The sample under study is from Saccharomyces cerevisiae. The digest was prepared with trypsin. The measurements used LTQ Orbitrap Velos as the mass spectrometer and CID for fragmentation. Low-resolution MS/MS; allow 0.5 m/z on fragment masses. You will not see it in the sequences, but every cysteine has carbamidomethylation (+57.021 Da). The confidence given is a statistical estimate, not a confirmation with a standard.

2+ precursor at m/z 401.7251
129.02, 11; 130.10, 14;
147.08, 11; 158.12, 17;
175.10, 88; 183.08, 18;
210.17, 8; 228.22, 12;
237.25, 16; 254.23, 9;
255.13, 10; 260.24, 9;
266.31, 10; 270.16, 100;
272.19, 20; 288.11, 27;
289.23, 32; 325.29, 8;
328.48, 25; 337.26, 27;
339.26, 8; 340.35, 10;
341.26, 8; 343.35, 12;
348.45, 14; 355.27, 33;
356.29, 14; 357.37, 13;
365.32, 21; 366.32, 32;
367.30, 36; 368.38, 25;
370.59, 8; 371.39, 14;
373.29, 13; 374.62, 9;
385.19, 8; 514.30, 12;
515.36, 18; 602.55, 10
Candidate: [Acetyl]-SASLINR
ID confidence: secure
Molecular formula: C33H59N11O12 | Precursor mass error: +1.5 ppm | Intensity explained: 48% | Cleavages seen: 4 of 6 | From protein: [PSI+] inducibility protein 3 (PIN3, Q06449) | Position in protein: 2-8
Ions assigned: 130.10 b1, 158.12 y1-NH3, 175.10 y1, 183.08 b2-H2O, 260.24 a3, 270.16 b3-H2O, 272.19 y2-NH3, 288.11 b3, 289.23 y2, 337.26 y6 2+, 514.30 b5, 515.36 y4